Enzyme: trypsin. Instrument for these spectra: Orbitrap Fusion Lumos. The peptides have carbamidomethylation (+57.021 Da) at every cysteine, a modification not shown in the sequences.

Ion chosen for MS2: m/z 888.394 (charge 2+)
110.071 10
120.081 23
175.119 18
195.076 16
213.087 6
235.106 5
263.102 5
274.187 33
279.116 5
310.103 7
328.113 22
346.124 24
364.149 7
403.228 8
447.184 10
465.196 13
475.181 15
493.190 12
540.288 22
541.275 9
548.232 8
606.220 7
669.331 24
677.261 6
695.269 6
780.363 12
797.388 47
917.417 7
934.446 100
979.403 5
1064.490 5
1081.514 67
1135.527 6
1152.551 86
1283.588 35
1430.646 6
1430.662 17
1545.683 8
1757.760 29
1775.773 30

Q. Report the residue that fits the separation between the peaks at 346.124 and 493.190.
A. Subtraction gives 147.066, which matches the residue mass of phenylalanine (F) (147.068).

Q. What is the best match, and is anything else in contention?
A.
1) ETDFMAFHQEHEVR 99%

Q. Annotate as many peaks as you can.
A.
- y1, 175.119
- y2, 274.187
- y3, 403.228
- y4, 540.288
- y5, 669.331
- y6, 797.388
- y7, 934.446
- y8, 1081.514
- y9, 1152.551
- y10, 1283.588
- y11, 1430.662
- y12, 1545.683
- b3, 346.124
- b4, 493.190
- b6, 695.269
- b8, 979.403
- y6-NH3, 780.363
- y7-NH3, 917.417
- y8-NH3, 1064.490
- y9-NH3, 1135.527
- b2-H2O, 213.087
- b3-H2O, 328.113
- b4-H2O, 475.181
- b5-H2O, 606.220
- b6-H2O, 677.261
- a4, 465.196
- p, 1775.773
- int(DF-CO), 235.106
- int(DF), 263.102
- int(FM), 279.116
- int(TDF), 364.149
- imm. H, 110.071
- imm. F, 120.081

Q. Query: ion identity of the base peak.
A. The peak at m/z 934.446 comes from y7, that is, the last 7 residues (HQEHEVR), charge 1+.

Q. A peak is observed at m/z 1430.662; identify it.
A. At m/z 1430.662: y11, corresponding to the last 11 residues (FMAFHQEHEVR), charge 1+.